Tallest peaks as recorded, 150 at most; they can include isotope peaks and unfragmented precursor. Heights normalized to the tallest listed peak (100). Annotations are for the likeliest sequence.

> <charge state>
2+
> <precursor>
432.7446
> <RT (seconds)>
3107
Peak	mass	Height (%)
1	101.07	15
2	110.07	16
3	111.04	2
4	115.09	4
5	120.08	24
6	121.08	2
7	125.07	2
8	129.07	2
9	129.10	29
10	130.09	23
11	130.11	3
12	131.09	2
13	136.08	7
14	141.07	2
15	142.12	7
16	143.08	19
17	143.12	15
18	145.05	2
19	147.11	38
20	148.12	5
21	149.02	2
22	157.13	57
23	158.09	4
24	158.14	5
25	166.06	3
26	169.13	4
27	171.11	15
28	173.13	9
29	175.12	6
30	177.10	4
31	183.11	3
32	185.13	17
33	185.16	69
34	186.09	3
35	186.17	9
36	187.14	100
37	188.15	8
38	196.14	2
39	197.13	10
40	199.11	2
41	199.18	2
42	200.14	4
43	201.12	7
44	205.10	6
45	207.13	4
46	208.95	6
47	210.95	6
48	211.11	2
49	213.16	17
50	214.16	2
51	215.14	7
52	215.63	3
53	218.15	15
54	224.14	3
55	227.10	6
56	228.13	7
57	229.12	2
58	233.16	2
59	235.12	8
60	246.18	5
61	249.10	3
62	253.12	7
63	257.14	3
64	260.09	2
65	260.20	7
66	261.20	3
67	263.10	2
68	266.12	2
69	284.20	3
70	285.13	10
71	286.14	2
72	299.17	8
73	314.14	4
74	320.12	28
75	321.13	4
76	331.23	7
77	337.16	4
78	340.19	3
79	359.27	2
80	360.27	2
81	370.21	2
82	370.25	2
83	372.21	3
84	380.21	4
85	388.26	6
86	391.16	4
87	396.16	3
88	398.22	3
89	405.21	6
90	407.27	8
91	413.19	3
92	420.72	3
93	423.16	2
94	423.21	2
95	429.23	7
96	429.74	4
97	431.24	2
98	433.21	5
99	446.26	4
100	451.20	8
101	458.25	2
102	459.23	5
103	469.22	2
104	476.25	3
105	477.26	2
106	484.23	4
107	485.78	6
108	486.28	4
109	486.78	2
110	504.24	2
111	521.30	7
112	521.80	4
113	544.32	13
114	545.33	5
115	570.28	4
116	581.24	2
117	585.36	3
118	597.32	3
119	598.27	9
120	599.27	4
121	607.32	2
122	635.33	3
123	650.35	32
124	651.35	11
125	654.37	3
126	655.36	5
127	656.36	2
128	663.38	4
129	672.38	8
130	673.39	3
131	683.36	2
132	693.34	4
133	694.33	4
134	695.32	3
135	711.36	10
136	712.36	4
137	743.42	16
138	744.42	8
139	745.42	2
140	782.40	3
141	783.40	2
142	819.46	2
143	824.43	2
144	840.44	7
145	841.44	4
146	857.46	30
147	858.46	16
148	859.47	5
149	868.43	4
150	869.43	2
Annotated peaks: y1 +K at 147.11, y2 +A at 218.15, y3 +I at 331.23, y4 +D at 446.26, y6 +GF at 650.35, b2 +TI at 215.14, y1-18 at 129.10, y1-17 at 130.09, y2-18 at 200.14, y2-17 at 201.12, y4-17 at 429.23, b2-18 at 197.13, a2 at 187.14, internal-GFD at 320.12, internal-IGFD at 433.21, immonium F at 120.08, immonium F isotope at 121.08, y1-18 isotope at 130.11, y1-17 isotope at 131.09, y1 isotope at 148.12, a2 isotope at 188.15, internal-GFD isotope at 321.13, y6 isotope at 651.35
Plausible peptides: {"TIGFDIAK": 0.95}
Chemical formula: C40H65N9O12 | Monoisotopic mass: 863.4753 Da | Precursor mass error: -0.7 ppm | Bonds covered: 5 of 7 | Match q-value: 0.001 | From protein: Protein piwi (piwi, Q9VKM1) | Location: 610-617 | Protein's organism: Drosophila melanogaster | Measured neutral mass: 863.475 Da | Specificity: one end was not made by the enzyme | Order taken from the database: T1-I2, G3-F4

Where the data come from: This one is from Drosophila melanogaster. The protein sample was treated with trypsin for digestion. Setup: Q Exactive, HCD.